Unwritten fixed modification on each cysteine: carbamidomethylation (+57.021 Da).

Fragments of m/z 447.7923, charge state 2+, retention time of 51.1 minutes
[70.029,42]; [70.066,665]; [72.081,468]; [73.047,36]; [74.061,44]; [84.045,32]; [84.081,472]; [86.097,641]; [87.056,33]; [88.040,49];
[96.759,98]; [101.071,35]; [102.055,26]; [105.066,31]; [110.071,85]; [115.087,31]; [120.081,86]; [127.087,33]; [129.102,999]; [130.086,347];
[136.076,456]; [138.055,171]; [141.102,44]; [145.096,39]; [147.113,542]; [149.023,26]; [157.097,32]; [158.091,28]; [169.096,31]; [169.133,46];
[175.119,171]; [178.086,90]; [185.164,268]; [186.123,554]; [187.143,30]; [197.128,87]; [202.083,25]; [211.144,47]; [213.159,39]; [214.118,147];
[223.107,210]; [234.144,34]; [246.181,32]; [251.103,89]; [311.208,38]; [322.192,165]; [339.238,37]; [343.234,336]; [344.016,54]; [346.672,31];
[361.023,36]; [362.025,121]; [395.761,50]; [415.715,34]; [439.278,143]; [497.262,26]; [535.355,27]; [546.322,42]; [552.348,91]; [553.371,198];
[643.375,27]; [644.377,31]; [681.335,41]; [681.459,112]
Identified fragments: 70.066 = immonium P, 72.081 = immonium V, 84.081 = immonium K-NH3, 86.097 = immonium L/I, 87.056 = a1, 129.102 = y1-H2O, 130.086 = y1-NH3, 147.113 = y1, 169.133 = int PV-CO, 186.123 = a2, 197.128 = int PV, 211.144 = int PI, 214.118 = b2, 246.181 = y2, 339.238 = int KPI, 343.234 = y3, 439.278 = p-NH3^2+, 552.348 = b5, 553.371 = y5, 681.459 = y6
Top candidate: NVKPIPVK, 95%
Elemental formula: C42H75N11O10
Monoisotopic mass: 893.5698 Da
Stretches of unproven order: N1-V2, P4-I5

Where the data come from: Species sampled: Trichoplax sp. H2. FASP digestion of pooled Trichoplax (10 or 30 animals), 0.8-3 ug peptide, nanoLC 75 cm C18 column with 460 min gradient, Q Exactive Plus. The sample: material: whole animals. Proteolysis: trypsin. Fragmentation type: HCD.